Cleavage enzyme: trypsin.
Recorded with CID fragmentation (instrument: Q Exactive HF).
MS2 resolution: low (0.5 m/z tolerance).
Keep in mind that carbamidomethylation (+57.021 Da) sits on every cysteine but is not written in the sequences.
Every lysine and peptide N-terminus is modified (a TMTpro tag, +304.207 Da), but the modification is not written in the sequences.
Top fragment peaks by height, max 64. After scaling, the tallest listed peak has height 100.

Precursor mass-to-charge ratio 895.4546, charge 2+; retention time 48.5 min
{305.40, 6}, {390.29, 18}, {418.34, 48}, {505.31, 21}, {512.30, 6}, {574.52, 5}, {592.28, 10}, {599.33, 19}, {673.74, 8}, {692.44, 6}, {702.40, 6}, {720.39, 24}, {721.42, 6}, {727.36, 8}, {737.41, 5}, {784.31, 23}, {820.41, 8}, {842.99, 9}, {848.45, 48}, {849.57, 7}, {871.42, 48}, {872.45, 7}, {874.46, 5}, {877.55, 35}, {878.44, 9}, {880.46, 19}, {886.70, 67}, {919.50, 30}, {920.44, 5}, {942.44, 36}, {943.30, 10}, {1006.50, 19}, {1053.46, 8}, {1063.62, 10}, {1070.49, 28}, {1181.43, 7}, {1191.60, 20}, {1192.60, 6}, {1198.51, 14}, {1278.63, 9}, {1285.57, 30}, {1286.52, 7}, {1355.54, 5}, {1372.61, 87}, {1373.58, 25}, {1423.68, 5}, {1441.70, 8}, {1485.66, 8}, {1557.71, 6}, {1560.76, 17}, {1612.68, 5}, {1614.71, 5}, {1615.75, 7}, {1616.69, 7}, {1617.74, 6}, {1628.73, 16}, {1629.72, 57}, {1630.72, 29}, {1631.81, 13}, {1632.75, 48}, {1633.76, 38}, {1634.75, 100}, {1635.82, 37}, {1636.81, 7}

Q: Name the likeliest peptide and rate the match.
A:
1. LSSQQASGQSYSSR, probability 0.99

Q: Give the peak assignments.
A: y(4) = 512.30 | y(5) = 599.33 | y(6) = 727.36 | y(7) = 784.31 | y(8) = 871.42 | y(9) = 942.44 | y(10) = 1070.49 | y(11) = 1198.51 | y(12) = 1285.57 | y(13) = 1372.61 | b(1) = 418.34 | b(2) = 505.31 | b(3) = 592.28 | b(4) = 720.39 | b(5) = 848.45 | b(6) = 919.50 | b(7) = 1006.50 | b(8) = 1063.62 | b(9) = 1191.60 | b(10) = 1278.63 | b(11) = 1441.70 | b(13) = 1615.75 | y(10)-NH3 = 1053.46 | y(11)-NH3 = 1181.43 | y(13)-NH3 = 1355.54 | b(3)-H2O = 574.52 | b(4)-H2O = 702.40 | b(11)-H2O = 1423.68 | a(1) = 390.29 | a(4) = 692.44 | a(5) = 820.41 | prec-H2O++ = 886.70 | b(4) M+1 = 721.42 | b(5) M+1 = 849.57 | y(8) M+1 = 872.45 | b(6) M+1 = 920.44 | y(9) M+1 = 943.30 | b(9) M+1 = 1192.60 | y(12) M+1 = 1286.52 | y(13) M+1 = 1373.58 | b(13) M+1 = 1616.69

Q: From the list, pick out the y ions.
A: y4, y5, y6, y7, y8, y9, y10, y11, y12 and y13.

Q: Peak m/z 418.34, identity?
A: The peak at m/z 418.34 is the ion b(1), which here means the first residue (L), charge 1+.

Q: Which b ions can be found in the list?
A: b1, b2, b3, b4, b5, b6, b7, b8, b9, b10, b11 and b13.